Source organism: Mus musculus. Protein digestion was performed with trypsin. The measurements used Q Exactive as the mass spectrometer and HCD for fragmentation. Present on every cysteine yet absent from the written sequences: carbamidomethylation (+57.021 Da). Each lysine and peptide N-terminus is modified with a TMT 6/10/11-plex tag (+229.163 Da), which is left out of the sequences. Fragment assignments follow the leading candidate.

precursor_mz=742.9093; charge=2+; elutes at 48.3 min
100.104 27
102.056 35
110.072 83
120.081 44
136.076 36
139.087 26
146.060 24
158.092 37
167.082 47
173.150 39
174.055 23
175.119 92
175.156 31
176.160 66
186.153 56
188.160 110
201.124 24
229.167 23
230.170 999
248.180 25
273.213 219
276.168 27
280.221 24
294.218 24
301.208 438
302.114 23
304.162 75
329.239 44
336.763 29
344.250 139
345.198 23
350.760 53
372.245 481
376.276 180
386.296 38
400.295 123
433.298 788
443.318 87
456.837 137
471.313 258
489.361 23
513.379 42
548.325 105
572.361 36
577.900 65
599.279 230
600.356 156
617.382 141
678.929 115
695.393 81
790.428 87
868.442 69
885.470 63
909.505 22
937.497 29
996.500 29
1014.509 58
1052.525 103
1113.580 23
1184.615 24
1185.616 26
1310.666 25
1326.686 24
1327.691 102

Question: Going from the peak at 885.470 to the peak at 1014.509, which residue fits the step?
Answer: Here the gap is 129.039, a match for glutamate (E) with its residue mass of 129.043.

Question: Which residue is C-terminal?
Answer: Lysine, symbol K.

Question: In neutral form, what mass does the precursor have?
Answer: Take the m/z, subtract 1.00728, multiply what remains by 2, and you get 1483.804 Da.

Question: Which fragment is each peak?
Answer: 376.276: y_1 +K; 433.298: y_2 +G; 548.325: y_3 +D; 695.393: y_4 +F; 885.470: y_5 +W[Trp->Kynurenin]; 1014.509: y_6 +E; 1113.580: y_7 +V; 1184.615: y_8 +A; 301.208: b_1 +A; 372.245: b_2 +A; 471.313: b_3 +V; 600.356: b_4 +E; 790.428: b_5 +W[Trp->Kynurenin]; 937.497: b_6 +F; 1052.525: b_7 +D; 868.442: y_5-NH3; 996.500: y_6-H2O; 273.213: a_1; 344.250: a_2; 443.318: a_3; 572.361: a_4; 909.505: a_6; 102.056: Imm-E; 120.081: Imm-F; 230.170: cleaved tag; 1185.616: y_8 isotope

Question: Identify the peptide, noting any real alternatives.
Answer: AAVEW[Trp->Kynurenin]FDGK
Match confidence: strong, 90%

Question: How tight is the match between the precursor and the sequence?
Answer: The calculated m/z comes out at 742.9111, for an error of -2.4 ppm.

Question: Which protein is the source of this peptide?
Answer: RNA-binding protein EWS (Ewsr1, Q61545), residues 424 to 432.